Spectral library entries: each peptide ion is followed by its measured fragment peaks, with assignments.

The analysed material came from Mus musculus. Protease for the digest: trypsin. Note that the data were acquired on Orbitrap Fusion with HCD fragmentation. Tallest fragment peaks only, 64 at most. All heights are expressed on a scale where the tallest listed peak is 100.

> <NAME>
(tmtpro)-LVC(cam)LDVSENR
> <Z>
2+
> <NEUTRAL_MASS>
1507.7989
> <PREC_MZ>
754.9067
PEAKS
451.324 [100]
1353.705 [95]
1348.699 [95]
604.309 [94] y5
289.164 [74] y2
149.562 [73]
305.217 [68] intact tag
1352.700 [62]
1347.691 [59]
905.514 [55] b5
149.572 [50]
175.120 [49] y1
418.303 [46] b1
376.255 [41]
564.409 [40]
149.551 [34]
149.582 [30]
230.172 [29]
900.434 [28]
565.333 [28]
517.371 [28] b2
226.120 [27]
390.307 [27] a1
522.361 [27]
404.286 [26]
110.072 [25]
323.227 [25]
173.502 [25]
1331.660 [24]
1091.523 [24] y9
272.137 [20] y2-NH3
233.181 [19]
440.285 [19]
1346.690 [19]
732.388 [19]
1335.675 [18]
115.087 [16]
149.591 [16]
1376.671 [15]
149.542 [15]
1021.543 [15]
1020.547 [15]
589.366 [15]
993.455 [15]
852.412 [14]
403.707 [14]
388.289 [14]
790.494 [13] b4
588.333 [13]
246.128 [13]
354.178 [12]
101.072 [12]
677.398 [12] b3
489.335 [12]
232.178 [12]
112.088 [12] imm. R-NH3
1407.713 [12]
149.609 [12]
159.093 [12]
774.320 [12]
956.000 [12]
149.522 [11]
158.094 [11] y1-NH3
149.599 [11]
Reliability: 99%

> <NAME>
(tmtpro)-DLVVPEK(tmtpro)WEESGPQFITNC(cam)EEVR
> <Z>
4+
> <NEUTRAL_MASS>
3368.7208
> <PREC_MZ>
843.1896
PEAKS
632.396 [100] b3
907.397 [82] y7
173.495 [76]
731.466 [66] b4
1167.547 [52] y9
1020.480 [50] y8
173.505 [39]
451.322 [37]
533.329 [35] b2
989.548 [34] b12++
917.520 [31] b10++
120.081 [28] imm. F
961.033 [26] b11++
806.351 [23] y6
852.995 [23] b9++
548.376 [23]
681.436 [20]
974.518 [20]
477.636 [20]
274.188 [20] y2
175.119 [20] y1
226.120 [19] internal-PQ
420.244 [19] b1
788.477 [19] b8++
692.307 [18] y5
1103.585 [17]
695.440 [17] b7++
477.670 [15]
917.017 [15]
1536.694 [14]
1472.731 [14]
781.753 [14]
1849.085 [14]
230.171 [13]
227.103 [12] internal-PE
1016.032 [11]
382.627 [10]
369.329 [10]
560.328 [10]
355.835 [10]
278.594 [9]
165.082 [9]
167.758 [8]
171.066 [8]
149.686 [8]
115.087 [8]
101.071 [7] imm. Q
101.465 [6]
125.959 [6]
Reliability: 99%